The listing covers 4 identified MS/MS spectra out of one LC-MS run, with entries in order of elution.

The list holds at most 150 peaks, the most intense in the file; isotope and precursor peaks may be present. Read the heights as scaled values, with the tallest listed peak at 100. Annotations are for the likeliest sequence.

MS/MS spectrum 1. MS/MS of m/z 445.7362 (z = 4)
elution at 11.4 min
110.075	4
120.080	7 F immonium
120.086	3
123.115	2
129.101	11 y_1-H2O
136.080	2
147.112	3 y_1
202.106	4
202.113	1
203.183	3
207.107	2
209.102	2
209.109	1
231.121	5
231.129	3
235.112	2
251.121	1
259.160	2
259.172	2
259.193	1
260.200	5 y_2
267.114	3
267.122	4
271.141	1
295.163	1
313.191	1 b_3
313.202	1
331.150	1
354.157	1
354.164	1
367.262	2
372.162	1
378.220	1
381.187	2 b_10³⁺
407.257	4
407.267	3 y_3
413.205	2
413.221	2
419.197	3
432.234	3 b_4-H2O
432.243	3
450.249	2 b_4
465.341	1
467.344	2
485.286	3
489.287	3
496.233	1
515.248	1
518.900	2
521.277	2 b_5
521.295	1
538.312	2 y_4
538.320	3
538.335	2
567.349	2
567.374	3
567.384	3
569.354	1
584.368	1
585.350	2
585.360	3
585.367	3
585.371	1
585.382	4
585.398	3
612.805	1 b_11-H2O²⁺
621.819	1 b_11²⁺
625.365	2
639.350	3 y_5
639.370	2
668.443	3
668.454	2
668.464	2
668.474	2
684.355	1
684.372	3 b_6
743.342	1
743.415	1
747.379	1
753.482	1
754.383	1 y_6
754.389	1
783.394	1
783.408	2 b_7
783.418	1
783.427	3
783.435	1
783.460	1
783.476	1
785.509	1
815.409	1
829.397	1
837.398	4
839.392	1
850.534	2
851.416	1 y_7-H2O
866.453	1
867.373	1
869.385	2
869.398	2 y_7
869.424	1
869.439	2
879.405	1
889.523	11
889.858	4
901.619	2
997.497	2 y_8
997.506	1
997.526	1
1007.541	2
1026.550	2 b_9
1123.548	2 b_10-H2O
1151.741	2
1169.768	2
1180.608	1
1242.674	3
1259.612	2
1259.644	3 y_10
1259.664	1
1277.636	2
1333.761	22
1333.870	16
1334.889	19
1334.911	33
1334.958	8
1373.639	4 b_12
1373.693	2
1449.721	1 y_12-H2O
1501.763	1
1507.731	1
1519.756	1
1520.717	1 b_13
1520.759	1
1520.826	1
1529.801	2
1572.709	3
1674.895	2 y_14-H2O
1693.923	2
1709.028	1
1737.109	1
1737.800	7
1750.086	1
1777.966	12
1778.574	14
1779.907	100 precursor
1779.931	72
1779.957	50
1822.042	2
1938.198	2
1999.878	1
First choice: SPKHAYVKDDTMFLK
Probability correct: 0.90
Theoretical neutral mass: 1778.9025 Da | Cleavages seen: 12 of 14 | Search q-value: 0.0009 | Order not shown by the fragments: S1-K3

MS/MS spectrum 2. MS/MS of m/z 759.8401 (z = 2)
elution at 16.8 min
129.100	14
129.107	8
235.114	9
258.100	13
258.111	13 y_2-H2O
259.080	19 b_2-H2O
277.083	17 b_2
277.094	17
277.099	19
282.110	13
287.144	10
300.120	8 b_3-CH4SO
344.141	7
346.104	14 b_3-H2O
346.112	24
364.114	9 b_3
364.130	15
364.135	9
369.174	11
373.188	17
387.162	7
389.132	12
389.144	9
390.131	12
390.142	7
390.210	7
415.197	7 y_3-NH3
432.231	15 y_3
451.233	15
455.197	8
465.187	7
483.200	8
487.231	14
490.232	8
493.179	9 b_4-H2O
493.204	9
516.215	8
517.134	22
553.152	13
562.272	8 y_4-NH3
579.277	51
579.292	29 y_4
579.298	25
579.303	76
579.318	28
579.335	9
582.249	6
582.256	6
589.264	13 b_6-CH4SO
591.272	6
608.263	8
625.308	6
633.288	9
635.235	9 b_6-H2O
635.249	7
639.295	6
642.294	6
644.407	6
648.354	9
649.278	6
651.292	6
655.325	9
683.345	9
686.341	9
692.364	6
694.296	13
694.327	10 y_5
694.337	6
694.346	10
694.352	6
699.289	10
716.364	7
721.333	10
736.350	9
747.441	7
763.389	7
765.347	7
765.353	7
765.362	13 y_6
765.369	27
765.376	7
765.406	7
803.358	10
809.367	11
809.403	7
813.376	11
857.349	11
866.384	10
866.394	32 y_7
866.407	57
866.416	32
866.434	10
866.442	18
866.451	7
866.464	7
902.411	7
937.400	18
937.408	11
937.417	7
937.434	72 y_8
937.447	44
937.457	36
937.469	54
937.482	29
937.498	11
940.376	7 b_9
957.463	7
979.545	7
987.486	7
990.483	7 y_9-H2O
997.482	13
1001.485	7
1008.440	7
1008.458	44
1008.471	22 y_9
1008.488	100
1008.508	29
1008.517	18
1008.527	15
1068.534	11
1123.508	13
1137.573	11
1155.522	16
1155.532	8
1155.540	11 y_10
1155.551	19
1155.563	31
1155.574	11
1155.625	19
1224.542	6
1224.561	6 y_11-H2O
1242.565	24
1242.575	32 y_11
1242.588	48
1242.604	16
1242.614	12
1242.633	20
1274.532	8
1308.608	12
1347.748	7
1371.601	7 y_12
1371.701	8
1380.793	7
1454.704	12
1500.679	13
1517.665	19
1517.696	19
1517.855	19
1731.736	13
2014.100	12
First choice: M(ox)ESFAATADFREQ
Probability correct: 0.99
Theoretical neutral mass: 1517.6457 Da | Cleavages seen: 10 of 12 | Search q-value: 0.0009 | Order not shown by the fragments: R11-Q13

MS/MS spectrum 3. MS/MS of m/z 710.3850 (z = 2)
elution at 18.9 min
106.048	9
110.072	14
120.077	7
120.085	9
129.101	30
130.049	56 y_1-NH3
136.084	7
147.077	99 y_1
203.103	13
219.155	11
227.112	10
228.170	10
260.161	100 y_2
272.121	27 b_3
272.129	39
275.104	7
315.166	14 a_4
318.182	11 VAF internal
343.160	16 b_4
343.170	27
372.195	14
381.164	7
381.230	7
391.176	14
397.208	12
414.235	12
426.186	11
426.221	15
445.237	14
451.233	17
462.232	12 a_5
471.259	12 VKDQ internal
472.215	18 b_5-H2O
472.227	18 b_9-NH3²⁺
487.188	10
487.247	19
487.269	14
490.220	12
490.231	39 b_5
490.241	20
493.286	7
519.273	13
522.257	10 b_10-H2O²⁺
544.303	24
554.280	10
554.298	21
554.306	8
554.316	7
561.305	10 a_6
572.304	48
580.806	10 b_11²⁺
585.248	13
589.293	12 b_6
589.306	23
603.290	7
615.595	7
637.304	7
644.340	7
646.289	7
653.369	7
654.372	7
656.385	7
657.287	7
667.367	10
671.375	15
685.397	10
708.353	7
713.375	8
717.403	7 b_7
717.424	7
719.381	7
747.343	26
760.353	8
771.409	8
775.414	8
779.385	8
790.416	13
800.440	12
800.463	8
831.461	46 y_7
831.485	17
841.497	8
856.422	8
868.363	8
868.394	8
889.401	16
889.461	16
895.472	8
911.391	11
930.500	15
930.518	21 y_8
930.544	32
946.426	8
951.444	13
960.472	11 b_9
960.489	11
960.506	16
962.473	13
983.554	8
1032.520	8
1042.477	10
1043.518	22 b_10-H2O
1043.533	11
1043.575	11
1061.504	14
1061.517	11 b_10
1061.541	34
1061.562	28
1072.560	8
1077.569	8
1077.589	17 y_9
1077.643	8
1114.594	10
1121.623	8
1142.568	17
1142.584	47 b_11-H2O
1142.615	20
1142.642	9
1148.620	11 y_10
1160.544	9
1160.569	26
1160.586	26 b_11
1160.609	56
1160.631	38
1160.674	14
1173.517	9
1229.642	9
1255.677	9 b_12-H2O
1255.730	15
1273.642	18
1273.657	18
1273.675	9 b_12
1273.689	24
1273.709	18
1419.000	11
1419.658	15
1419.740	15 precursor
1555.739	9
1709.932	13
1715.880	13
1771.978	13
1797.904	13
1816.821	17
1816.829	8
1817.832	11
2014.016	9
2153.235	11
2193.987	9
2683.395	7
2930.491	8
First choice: GDVAFVKDQTVIQ
Probability correct: 0.99
Theoretical neutral mass: 1418.7405 Da | Cleavages seen: 9 of 12 | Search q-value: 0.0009 | Order not shown by the fragments: G1-V3, D8-Q9

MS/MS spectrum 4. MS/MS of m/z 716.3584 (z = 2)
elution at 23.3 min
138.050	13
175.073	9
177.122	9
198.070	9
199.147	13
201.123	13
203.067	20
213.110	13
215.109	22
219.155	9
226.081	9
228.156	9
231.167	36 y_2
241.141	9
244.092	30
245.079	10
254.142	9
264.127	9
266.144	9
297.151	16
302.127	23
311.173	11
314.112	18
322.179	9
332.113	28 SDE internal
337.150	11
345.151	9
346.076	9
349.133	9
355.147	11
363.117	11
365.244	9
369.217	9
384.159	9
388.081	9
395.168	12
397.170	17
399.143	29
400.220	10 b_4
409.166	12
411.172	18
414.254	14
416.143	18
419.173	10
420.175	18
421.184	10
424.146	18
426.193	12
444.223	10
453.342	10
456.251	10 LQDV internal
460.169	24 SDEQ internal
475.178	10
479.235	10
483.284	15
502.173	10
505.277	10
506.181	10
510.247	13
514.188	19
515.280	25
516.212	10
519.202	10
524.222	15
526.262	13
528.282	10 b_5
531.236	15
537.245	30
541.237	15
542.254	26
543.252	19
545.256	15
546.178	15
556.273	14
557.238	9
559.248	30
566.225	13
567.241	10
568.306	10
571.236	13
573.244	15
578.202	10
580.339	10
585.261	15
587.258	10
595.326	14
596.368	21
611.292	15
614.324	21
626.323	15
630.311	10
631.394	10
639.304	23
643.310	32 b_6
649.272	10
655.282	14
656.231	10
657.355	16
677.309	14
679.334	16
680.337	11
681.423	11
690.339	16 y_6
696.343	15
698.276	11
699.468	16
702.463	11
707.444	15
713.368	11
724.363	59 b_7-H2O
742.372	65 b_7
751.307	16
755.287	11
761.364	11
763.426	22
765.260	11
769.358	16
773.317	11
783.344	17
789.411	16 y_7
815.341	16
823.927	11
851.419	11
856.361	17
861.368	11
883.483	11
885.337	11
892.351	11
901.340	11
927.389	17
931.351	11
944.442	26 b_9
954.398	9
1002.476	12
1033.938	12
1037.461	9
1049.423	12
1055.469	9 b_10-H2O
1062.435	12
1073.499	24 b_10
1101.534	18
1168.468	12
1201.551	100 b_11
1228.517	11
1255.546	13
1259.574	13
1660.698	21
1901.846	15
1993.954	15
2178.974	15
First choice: AQSLQDVSDEQVL
Probability correct: 0.90
Theoretical neutral mass: 1430.6889 Da | Cleavages seen: 7 of 12 | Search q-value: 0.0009 | Order not shown by the fragments: A1-L4, S8-D9, V12-L13

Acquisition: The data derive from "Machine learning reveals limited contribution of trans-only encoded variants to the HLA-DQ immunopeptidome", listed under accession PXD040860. Origin (species): Homo sapiens. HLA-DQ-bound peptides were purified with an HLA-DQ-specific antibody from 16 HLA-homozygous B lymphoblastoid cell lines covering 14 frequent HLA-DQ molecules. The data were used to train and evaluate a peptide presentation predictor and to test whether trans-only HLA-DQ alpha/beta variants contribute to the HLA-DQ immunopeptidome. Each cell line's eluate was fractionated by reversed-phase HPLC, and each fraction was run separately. Recorded for this sample: run type: fraction series; strain: IHW09063; material: HLA-homozygous B lymphoblastoid cells; medium: RPMI with 15% fetal bovine serum and sodium pyruvate; extract: HLA-DQ-bound peptides (SPVL3 antibody affinity eluate); fraction: RP-HPLC fraction 20. No protease was used to prepare these peptides. These spectra were measured on TripleTOF 5600.